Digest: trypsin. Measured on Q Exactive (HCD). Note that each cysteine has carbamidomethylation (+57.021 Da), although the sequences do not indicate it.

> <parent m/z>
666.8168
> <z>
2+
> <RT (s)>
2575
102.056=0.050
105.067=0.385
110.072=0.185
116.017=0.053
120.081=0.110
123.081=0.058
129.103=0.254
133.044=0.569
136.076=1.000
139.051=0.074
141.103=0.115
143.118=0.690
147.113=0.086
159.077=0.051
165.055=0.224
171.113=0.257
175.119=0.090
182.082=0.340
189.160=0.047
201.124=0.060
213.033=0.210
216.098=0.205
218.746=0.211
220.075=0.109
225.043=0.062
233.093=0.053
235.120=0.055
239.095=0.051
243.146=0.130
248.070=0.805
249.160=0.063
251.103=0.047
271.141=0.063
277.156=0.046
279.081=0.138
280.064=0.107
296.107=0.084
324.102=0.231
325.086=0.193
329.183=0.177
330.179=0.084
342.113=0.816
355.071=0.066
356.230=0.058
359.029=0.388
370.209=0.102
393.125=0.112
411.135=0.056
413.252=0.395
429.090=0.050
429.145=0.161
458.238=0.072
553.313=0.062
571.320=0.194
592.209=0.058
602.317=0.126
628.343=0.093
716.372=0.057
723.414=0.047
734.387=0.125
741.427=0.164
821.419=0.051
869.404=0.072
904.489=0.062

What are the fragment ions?
Imm-C(cam) (133.044); Imm-Y (136.076); a2 (143.118); b2 (171.113); y1 (182.082); y2-H2O (324.102); int SQL (329.183); y2 (342.113); y3-H2O (411.135); b3 (413.252); y3 (429.145); int K(gg)SQ (458.238); int K(gg)SQL (571.320); y4 (592.209); b5 (628.343); b6-H2O (723.414); b6 (741.427); b7 (904.489)

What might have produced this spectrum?
AVK(gg)SQLYSCY (prob. 0.99)